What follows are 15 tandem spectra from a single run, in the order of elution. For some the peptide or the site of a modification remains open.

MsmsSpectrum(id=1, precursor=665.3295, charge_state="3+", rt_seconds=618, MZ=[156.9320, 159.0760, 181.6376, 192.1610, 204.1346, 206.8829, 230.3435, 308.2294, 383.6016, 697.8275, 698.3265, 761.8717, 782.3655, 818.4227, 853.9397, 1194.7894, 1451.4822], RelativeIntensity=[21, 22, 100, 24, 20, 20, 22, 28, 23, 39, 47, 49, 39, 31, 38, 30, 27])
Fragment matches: 159.0760: b2, 204.1346: y2, 697.8275: y12++, 698.3265: y12++ isotope, 761.8717: y13++, 782.3655: y7, 818.4227: y14++, 853.9397: y15++
Candidate: ASEALKPDSQK(cam)SYAEQGK
Probability: 0.35

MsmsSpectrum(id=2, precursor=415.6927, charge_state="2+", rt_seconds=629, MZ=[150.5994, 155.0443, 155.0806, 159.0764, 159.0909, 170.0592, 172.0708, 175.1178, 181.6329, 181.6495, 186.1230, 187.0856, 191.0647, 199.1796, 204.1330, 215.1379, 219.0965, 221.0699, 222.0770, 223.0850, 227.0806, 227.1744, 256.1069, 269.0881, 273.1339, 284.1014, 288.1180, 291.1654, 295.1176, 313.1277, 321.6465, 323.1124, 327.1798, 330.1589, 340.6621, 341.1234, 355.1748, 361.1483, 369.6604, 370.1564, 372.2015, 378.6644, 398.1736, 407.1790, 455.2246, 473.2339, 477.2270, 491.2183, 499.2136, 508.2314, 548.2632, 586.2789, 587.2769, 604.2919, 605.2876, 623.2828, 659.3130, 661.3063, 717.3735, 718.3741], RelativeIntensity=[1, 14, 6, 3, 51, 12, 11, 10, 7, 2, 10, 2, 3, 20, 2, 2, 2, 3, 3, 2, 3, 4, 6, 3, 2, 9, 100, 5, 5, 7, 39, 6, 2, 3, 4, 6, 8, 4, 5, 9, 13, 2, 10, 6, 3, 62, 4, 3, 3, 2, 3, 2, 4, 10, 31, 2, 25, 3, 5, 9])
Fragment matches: 155.0443: b2-NH3, 155.0806: int PG, 159.0909: imm W, 172.0708: b2, 186.1230: int GK, 191.0647: y2, 288.1180: y3, 321.6465: y6-NH3++, 330.1589: y6++, 340.6621: b7-NH3++, 341.1234: b3-NH3, 372.2015: int WGK, 378.6644: y7-NH3++, 407.1790: prec-NH3++, 455.2246: y5-H2O, 473.2339: y5, 659.3130: y6
Candidate: GNWGKPGD
Probability: 0.90

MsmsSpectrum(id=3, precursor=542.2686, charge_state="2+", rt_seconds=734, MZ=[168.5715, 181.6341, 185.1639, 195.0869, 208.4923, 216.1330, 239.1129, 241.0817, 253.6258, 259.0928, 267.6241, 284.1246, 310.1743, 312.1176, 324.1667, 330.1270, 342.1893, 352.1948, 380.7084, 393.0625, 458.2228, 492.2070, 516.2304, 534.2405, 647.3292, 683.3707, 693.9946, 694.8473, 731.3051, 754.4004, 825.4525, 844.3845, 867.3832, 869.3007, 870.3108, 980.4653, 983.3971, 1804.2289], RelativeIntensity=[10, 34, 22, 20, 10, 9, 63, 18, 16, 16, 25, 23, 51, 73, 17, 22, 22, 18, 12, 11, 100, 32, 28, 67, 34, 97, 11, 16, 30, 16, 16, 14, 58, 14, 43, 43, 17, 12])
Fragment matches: 241.0817: b2-H2O, 259.0928: b2, 312.1176: b3-H2O, 330.1270: b3, 342.1893: y7++, 458.2228: y5, 683.3707: y7, 754.4004: y8, 825.4525: y9
Candidate: EEAAPKPPSSA
Probability: 0.85

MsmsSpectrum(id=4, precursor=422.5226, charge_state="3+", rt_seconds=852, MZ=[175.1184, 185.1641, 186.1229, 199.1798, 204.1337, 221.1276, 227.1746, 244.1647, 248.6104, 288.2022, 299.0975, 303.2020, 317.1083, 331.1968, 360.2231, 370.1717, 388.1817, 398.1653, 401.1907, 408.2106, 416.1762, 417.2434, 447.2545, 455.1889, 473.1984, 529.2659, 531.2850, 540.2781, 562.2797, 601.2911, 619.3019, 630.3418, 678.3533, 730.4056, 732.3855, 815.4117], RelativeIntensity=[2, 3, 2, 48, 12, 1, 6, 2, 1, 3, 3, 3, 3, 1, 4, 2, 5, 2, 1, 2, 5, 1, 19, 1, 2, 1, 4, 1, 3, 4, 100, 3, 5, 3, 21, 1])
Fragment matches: 175.1184: y1, 288.2022: y2, 401.1907: prec-CH4SO+++, 408.2106: y6++, 417.2434: y3, 531.2850: y4, 678.3533: y5, 815.4117: y6
Candidate: M(ox)DSTHFNEIR
Probability: 0.90

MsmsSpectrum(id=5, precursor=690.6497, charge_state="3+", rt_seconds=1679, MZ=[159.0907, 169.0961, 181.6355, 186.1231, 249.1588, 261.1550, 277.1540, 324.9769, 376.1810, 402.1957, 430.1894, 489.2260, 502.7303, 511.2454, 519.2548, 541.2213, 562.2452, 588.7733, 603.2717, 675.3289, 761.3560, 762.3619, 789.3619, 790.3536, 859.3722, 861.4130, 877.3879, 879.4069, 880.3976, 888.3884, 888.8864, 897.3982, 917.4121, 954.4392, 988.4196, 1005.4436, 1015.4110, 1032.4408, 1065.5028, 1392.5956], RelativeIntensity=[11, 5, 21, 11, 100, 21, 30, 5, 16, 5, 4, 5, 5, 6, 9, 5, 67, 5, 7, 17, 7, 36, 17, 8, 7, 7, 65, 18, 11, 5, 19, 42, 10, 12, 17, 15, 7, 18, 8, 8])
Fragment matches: 159.0907: imm W, 186.1231: y2-H2O, 249.1588: a2, 261.1550: y3, 277.1540: b2, 376.1810: y4, 402.1957: int SEK(cam), 430.1894: y9-H2O++, 489.2260: int SEK(cam)S, 562.2452: y6, 588.7733: b9-NH3++, 675.3289: y7, 762.3619: y8, 789.3619: y14++, 859.3722: y9-H2O, 861.4130: b7-H2O, 877.3879: y9, 888.3884: y16-H2O++, 888.8864: y16-NH3++, 897.3982: y16++, 988.4196: y10-NH3, 1005.4436: y10, 1065.5028: b8, 1392.5956: y13
Candidate: YLSEK(cam)SNWQDSIGEDGGK
Probability: 0.75

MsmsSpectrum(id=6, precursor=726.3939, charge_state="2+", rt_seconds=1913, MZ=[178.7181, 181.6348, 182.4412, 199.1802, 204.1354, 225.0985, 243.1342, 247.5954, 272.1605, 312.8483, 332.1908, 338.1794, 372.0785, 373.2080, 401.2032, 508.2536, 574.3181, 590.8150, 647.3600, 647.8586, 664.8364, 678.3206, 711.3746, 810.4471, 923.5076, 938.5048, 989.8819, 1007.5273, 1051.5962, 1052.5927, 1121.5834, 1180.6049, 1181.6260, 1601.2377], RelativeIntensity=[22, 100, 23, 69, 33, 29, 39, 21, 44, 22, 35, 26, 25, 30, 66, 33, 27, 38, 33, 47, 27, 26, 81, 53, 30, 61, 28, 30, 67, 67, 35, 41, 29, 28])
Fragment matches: 204.1354: y2, 243.1342: int LE, 272.1605: b3, 332.1908: y3, 373.2080: a4, 401.2032: b4, 508.2536: int HEIQ, 574.3181: y5, 590.8150: y10++, 647.3600: y11++, 647.8586: y11++ isotope, 711.3746: y6, 810.4471: y7, 938.5048: y8, 1007.5273: b9, 1051.5962: y9, 1052.5927: y9 isotope
Candidate: SALELQVHEIQGK
Probability: 0.99

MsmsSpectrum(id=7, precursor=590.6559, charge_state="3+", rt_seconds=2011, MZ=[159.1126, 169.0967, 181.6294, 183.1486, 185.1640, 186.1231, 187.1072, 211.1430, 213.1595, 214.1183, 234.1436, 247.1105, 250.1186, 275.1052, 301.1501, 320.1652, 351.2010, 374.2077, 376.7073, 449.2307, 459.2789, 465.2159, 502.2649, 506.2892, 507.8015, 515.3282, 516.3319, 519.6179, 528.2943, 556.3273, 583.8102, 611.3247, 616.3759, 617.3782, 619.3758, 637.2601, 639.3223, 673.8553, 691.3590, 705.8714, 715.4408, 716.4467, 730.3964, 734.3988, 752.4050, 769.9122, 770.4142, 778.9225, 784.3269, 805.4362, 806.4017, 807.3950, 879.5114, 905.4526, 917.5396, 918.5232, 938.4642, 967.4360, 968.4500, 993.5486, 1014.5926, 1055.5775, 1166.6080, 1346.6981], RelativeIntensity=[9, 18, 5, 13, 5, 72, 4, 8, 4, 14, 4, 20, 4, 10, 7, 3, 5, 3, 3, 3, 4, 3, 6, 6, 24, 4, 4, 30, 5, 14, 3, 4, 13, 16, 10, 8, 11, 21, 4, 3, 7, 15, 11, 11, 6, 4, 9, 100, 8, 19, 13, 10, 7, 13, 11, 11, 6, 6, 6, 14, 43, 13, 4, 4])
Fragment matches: 183.1486: int PL-CO, 186.1231: a2, 187.1072: y1-NH3, 211.1430: int PL, 214.1183: b2, 374.2077: int PLY, 502.2649: int PLYQ, 506.2892: y4, 519.6179: y13+++, 528.2943: y9++, 583.8102: y10-NH3++, 619.3758: y5, 639.3223: int PLYQH, 673.8553: y11++, 730.3964: y12++, 734.3988: y6, 752.4050: int PLYQHL, 769.9122: y13-H2O++, 770.4142: y13-NH3++, 778.9225: y13++, 805.4362: y7, 918.5232: y8, 1055.5775: y9, 1166.6080: y10-NH3, 1346.6981: y11
Candidate: NVPLYQHLADLSKSK(cam)
Probability: 0.40
Alternatives: NVPLYQHLADLSK(cam)SK, probability 0.30
Same sequence; the site is what is uncertain.

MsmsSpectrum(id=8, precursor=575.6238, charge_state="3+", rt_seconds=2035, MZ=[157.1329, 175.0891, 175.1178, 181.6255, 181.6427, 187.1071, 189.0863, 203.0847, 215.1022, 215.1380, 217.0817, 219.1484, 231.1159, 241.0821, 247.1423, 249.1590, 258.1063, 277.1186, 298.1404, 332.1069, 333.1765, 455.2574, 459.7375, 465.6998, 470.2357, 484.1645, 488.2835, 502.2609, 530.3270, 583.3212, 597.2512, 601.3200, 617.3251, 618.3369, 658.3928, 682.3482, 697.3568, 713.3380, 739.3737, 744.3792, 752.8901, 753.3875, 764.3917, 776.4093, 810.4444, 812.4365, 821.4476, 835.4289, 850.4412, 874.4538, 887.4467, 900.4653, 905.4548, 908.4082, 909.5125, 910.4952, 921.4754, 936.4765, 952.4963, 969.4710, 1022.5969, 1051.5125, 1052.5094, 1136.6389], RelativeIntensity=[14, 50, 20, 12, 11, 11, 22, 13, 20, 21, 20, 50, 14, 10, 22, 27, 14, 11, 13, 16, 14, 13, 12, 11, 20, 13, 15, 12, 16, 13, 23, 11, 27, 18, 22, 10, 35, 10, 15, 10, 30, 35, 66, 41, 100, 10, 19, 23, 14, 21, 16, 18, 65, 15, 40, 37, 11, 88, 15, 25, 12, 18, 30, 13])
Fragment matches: 175.0891: a2, 203.0847: b2, 333.1765: y3, 455.2574: y8++, 470.2357: y4, 583.3212: y5, 697.3568: y6, 752.8901: y13-H2O++, 753.3875: y13-NH3++, 810.4444: y7, 909.5125: y8, 1022.5969: y9, 1136.6389: y10
Candidate: AMQEENLVLNLHGEK
Probability: 0.99

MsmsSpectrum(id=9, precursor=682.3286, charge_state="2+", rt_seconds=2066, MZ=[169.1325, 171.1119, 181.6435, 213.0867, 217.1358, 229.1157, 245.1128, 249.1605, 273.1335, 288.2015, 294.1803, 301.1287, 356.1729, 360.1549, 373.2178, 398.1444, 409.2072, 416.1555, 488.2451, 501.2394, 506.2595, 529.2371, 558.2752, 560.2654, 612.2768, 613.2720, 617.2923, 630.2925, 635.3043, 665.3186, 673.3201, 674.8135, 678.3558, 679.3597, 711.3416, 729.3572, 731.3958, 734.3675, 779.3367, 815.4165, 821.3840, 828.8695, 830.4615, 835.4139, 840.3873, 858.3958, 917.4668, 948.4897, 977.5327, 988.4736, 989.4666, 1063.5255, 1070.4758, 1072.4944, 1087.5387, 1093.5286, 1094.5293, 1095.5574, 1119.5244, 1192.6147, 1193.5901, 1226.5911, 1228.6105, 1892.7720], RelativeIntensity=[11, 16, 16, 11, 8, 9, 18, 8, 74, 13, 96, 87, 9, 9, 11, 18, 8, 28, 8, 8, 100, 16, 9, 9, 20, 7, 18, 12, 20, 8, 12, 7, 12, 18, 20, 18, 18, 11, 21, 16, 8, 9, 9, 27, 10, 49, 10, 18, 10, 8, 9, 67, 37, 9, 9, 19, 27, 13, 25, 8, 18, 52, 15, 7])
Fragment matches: 213.0867: int PD, 229.1157: int DL, 273.1335: a2, 294.1803: y2, 301.1287: b2, 356.1729: b6-H2O++, 360.1549: int PDF, 398.1444: b3-H2O, 409.2072: y3, 416.1555: b3, 488.2451: y4-H2O, 506.2595: y4, 529.2371: b4, 612.2768: b5-H2O, 617.2923: y5-H2O, 630.2925: b5, 635.3043: y5, 673.3201: prec-H2O++, 711.3416: b6-H2O, 729.3572: b6, 734.3675: y6, 835.4139: y7, 840.3873: b7-H2O, 858.3958: b7, 1063.5255: y9, 1070.4758: b9, 1226.5911: y10
Candidate: HYDLTVEPDFK
Probability: 0.99

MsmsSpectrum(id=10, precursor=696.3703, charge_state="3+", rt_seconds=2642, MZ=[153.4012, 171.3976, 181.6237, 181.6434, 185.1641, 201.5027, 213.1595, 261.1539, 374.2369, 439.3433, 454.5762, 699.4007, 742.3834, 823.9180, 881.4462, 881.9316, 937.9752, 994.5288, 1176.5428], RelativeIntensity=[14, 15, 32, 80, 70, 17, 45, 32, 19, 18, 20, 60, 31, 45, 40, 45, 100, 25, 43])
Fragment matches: 185.1641: a2, 213.1595: b2, 261.1539: y2, 374.2369: y3, 699.4007: y6, 742.3834: y13++, 823.9180: y14++, 881.4462: y15++, 937.9752: y16++, 994.5288: y17++
Candidate: VLLDYTRPISDDPEVINK
Probability: 0.90

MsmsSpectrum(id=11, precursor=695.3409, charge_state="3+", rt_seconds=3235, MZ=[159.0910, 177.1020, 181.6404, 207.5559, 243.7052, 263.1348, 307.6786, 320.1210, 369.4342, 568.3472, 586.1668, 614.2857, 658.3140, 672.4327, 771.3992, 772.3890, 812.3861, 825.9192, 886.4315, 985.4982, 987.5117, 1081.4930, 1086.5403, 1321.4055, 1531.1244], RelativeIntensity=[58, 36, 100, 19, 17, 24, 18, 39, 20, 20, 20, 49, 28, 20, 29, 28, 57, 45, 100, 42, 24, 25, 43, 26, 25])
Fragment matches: 159.0910: imm W, 614.2857: b5, 658.3140: y5, 771.3992: y6, 812.3861: b7, 886.4315: y7, 985.4982: y8, 1081.4930: b9-H2O, 1086.5403: y9
Candidate: INRDDPTWTVDLFNSYK
Probability: 0.90

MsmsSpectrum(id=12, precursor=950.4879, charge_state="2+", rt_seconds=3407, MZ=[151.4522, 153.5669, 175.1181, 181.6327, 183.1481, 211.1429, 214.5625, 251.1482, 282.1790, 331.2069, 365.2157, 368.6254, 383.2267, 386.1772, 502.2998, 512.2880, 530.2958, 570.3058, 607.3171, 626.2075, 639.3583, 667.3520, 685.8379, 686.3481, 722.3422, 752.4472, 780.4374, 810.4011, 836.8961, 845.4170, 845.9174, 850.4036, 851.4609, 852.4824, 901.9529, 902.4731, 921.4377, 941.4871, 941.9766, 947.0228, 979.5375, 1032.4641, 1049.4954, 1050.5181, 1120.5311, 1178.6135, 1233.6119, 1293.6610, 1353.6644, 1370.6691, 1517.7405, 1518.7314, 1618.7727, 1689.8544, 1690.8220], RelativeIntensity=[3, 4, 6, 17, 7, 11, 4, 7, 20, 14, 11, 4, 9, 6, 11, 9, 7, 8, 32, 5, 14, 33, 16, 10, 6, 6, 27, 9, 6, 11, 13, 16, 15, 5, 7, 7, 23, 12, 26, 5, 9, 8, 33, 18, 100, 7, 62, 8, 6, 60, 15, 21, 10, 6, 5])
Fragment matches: 175.1181: y1, 183.1481: a2, 211.1429: b2, 251.1482: int HL, 282.1790: b3, 331.2069: y3, 365.2157: b4-H2O, 383.2267: b4, 386.1772: int TFH, 502.2998: a5, 512.2880: b5-H2O, 530.2958: b5, 607.3171: y5, 639.3583: a6, 667.3520: b6, 685.8379: y12++, 722.3422: y6, 780.4374: b7, 836.8961: y15-NH3++, 845.4170: y15++, 845.9174: y15++ isotope, 850.4036: y7, 851.4609: b8, 901.9529: y16++, 921.4377: y8, 941.4871: prec-H2O++, 941.9766: prec-NH3++, 979.5375: b9, 1032.4641: y9-NH3, 1049.4954: y9, 1120.5311: y10, 1178.6135: b11, 1233.6119: y11, 1293.6610: b12, 1353.6644: y12-NH3, 1370.6691: y12, 1517.7405: y13, 1518.7314: y13 isotope, 1618.7727: y14
Candidate: PLATFHLAQAQDFEGVR
Probability: 0.99

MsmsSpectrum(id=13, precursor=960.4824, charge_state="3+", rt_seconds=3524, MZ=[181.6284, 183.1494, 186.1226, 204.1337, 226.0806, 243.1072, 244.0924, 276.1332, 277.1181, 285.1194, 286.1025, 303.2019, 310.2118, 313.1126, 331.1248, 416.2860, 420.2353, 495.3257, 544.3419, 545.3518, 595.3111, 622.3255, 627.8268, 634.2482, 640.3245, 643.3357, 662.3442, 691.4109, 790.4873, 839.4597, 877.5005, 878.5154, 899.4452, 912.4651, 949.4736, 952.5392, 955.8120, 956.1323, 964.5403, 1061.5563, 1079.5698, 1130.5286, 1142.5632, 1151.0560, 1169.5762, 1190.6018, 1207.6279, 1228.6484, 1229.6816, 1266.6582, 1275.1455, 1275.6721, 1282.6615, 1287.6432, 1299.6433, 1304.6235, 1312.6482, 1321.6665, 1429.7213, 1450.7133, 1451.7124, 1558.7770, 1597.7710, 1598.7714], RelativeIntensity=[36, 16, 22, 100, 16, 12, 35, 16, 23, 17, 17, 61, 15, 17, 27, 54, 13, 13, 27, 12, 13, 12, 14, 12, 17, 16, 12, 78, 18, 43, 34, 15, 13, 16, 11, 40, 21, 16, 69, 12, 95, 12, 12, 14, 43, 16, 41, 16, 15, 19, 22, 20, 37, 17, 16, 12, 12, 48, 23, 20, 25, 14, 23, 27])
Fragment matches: 186.1226: y2-H2O, 204.1337: y2, 226.0806: b3-H2O, 243.1072: int NQ, 244.0924: b3, 276.1332: int FQ, 277.1181: int FE, 303.2019: y3, 310.2118: int PIV, 313.1126: b4-H2O, 331.1248: b4, 416.2860: y4, 495.3257: int PIVK(cam), 544.3419: y5, 595.3111: y11-H2O++, 622.3255: b7-H2O, 640.3245: b7, 691.4109: y6, 790.4873: y7, 877.5005: y8, 912.4651: b9, 964.5403: y9, 1061.5563: y10-H2O, 1079.5698: y10, 1169.5762: b11, 1190.6018: y11-NH3, 1207.6279: y11, 1266.6582: y22-NH3++, 1275.1455: y22++, 1282.6615: b12, 1304.6235: y12-NH3, 1321.6665: y12, 1429.7213: b13, 1450.7133: y13, 1451.7124: y13 isotope, 1558.7770: b14, 1597.7710: y14, 1598.7714: y14 isotope
Candidate: GDASPIVK(cam)SQEIFENQDSSVFQLVGK
Probability: 0.70

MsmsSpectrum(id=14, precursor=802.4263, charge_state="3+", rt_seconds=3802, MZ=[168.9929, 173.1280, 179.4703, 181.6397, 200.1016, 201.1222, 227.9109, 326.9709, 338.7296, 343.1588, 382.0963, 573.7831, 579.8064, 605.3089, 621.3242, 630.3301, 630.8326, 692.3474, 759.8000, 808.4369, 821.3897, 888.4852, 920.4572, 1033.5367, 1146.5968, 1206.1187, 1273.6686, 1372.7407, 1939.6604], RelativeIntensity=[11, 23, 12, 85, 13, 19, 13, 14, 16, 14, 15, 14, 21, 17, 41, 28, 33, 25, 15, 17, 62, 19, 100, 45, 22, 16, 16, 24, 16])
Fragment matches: 173.1280: int SL-CO, 201.1222: int SL, 579.8064: b10++, 605.3089: y5, 621.3242: b11-H2O++, 630.3301: b11++, 630.8326: b11++ isotope, 692.3474: y6, 821.3897: y7, 920.4572: y8, 1033.5367: y9, 1146.5968: y20++, 1372.7407: b12
Candidate: IPEFK(cm)IGSLDTLIVESEELSK
Probability: 0.35

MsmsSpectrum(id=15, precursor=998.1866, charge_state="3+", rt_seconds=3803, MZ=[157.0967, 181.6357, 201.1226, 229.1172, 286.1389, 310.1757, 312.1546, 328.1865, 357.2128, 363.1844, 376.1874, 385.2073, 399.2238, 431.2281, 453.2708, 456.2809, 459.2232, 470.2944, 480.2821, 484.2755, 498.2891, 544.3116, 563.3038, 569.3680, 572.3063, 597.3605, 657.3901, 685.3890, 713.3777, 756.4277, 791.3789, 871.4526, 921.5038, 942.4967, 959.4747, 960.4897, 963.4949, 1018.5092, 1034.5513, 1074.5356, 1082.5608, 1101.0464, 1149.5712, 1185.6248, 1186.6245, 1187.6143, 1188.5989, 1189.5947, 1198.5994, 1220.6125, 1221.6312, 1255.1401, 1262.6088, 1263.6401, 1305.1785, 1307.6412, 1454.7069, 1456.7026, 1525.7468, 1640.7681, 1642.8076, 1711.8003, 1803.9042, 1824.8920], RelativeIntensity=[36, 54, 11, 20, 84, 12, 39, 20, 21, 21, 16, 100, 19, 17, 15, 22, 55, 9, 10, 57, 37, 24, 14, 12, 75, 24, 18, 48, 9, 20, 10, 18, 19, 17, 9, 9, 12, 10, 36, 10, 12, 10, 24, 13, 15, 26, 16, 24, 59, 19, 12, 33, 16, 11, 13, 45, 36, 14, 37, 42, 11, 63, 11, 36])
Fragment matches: 157.0967: b2, 201.1226: int TV, 229.1172: int VE, 286.1389: b3, 310.1757: int VEV-H2O, 312.1546: int PVD, 328.1865: int VEV, 357.2128: a4, 363.1844: y3, 376.1874: int DFI, 385.2073: b4, 456.2809: a5, 459.2232: int PVDF, 484.2755: b5, 563.3038: y5, 569.3680: a6, 572.3063: int PVDFI, 597.3605: b6, 685.3890: int PVDFII, 960.4897: y18-H2O++, 1034.5513: y9, 1149.5712: y10, 1189.5947: y22-H2O++, 1198.5994: y22++, 1220.6125: y11, 1255.1401: y23++, 1307.6412: y12, 1454.7069: y13, 1525.7468: y14, 1640.7681: y15, 1711.8003: y16, 1824.8920: y17
Candidate: GVEVVLPVDFIIADAFSADANTK(cam)TVTDK
Probability: 0.70

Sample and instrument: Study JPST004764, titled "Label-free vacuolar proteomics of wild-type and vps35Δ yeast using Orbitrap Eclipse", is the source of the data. The specimen is from Saccharomyces cerevisiae. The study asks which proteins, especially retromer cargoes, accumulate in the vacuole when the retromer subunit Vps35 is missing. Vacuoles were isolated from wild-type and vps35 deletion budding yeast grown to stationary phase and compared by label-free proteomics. Sample details: strain: BY4741; material: isolated vacuoles; genotype: vps35 deletion; time: stationary phase. The protease used was trypsin. Fragmentation: HCD; instrument: Orbitrap Eclipse.